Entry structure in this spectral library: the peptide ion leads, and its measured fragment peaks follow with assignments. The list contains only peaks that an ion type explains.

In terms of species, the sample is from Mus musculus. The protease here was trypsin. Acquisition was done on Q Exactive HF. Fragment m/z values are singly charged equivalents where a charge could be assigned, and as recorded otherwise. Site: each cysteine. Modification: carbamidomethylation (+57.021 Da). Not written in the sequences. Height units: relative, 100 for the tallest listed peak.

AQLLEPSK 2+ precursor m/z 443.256
147.113 : 8% <y1> / 183.077 : 27% <b2-NH3> / 185.092 : 3% <internal PS> / 199.181 : 8% <internal LL-CO> / 200.103 : 48% <b2> / 216.134 : 4% <y2-H2O>
217.118 : 13% <y2-NH3> / 227.175 : 5% <internal LL> / 234.145 : 15% <y2> / 243.134 : 4% <internal LE> / 313.187 : 14% <b3> / 331.198 : 100% <y3>
460.241 : 16% <y4> / 573.324 : 27% <y5> / 686.408 : 68% <y6> / 796.458 : 17% <y7-H2O> / 797.441 : 19% <y7-NH3>
Conf.: 99%

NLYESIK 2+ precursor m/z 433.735
147.113 : 24% <y1> / 183.113 : 25% <internal SI-H2O> / 200.139 : 70% <a2> / 201.124 : 3% <internal SI> / 228.134 : 8% <b2> / 260.197 : 8% <y2>
293.113 : 5% <internal YE> / 347.229 : 20% <y3> / 362.135 : 4% <internal YES-H2O> / 380.145 : 22% <internal YES> / 391.201 : 3% <b3> / 458.262 : 5% <y4-H2O>
476.271 : 25% <y4> / 639.335 : 100% <y5>
Conf.: 98%